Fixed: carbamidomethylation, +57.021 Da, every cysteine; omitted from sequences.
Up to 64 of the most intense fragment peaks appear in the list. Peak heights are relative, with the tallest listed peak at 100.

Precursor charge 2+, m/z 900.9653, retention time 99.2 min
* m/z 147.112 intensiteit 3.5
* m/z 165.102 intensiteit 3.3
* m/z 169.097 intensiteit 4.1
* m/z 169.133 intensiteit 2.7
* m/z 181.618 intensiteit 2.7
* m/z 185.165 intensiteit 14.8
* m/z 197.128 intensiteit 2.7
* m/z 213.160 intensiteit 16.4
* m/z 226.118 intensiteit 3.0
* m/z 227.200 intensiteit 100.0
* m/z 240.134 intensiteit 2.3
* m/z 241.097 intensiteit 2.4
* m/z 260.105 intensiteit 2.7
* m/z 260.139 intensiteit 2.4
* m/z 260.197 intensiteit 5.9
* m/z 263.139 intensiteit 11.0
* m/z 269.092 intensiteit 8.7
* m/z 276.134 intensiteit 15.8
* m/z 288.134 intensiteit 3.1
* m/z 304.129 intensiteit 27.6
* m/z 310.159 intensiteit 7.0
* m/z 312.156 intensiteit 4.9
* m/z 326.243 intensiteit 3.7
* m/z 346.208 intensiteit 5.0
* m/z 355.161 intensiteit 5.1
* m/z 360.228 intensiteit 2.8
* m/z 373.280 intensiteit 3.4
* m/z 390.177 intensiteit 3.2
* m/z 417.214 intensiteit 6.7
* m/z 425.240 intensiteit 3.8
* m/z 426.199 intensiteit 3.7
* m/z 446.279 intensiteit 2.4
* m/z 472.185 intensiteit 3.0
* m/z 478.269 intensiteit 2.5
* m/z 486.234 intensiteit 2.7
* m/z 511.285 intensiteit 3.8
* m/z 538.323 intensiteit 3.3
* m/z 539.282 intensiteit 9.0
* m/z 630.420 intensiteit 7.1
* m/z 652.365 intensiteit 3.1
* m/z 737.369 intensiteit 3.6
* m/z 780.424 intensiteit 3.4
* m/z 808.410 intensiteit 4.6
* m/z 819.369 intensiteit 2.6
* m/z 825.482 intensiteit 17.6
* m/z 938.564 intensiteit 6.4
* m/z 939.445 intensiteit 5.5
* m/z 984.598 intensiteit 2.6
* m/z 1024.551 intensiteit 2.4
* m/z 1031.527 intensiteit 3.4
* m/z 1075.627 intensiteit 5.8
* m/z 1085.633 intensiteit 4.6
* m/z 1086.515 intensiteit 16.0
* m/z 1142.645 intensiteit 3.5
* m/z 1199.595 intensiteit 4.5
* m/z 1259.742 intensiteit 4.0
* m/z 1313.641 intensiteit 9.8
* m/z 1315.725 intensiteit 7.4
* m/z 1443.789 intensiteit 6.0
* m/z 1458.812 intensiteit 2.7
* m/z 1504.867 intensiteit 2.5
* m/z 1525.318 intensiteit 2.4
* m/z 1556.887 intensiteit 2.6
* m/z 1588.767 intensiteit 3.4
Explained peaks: 147.112 = y1 | 185.165 = a2 | 213.160 = b2 | 260.197 = y2 | 360.228 = b3 | 390.177 = int FQN | 478.269 = y4 | 737.369 = y6 | 808.410 = y7 | 939.445 = y8 | 1086.515 = y9 | 1199.595 = y10 | 1313.641 = y11 | 1588.767 = y13
Match: LVFQNIFMAMQSMIK, 99%
Calculated monoisotopic mass: 1799.9136 Da | Bonds covered: 11 of 14

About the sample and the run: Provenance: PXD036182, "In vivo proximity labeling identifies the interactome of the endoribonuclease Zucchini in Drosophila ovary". The sample comes from Drosophila melanogaster. Conditions of this sample: material: ovary; genotype: transgenic Zucchini-TurboID; treatment: bait: Zucchini-TurboID; extract: streptavidin-enriched biotinylated peptides. Digestion of the proteins employed trypsin. Acquired on Orbitrap Eclipse with HCD.